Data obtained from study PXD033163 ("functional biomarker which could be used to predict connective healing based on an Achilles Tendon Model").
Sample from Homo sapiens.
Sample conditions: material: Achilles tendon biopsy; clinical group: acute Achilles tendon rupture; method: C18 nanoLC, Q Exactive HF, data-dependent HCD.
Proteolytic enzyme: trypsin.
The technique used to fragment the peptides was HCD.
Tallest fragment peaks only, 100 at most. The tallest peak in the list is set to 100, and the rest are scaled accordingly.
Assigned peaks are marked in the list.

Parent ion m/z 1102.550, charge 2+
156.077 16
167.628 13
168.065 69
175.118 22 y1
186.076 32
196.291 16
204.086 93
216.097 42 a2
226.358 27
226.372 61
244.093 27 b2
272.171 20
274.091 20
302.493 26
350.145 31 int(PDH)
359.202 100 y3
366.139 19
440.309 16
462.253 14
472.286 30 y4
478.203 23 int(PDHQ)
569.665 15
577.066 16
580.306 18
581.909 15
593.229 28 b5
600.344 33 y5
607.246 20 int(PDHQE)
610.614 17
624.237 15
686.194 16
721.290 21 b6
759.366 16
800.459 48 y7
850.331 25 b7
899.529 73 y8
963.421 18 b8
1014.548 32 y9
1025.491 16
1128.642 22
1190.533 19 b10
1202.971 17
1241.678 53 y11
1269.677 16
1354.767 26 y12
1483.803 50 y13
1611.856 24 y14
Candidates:
#1 [Carbamidomethyl]-DAPDHQELNLDVSLQLPSR (0.30)
#2 D[Carbamidomethyl]APDHQELNLDVSLQLPSR (0.20)
#3 DAPDH[Carbamidomethyl]QELNLDVSLQLPSR (0.10)
#4 anything else (0.40)
Positional isomers that this scan does not fully resolve.
Precursor neutral mass: 2203.085 Da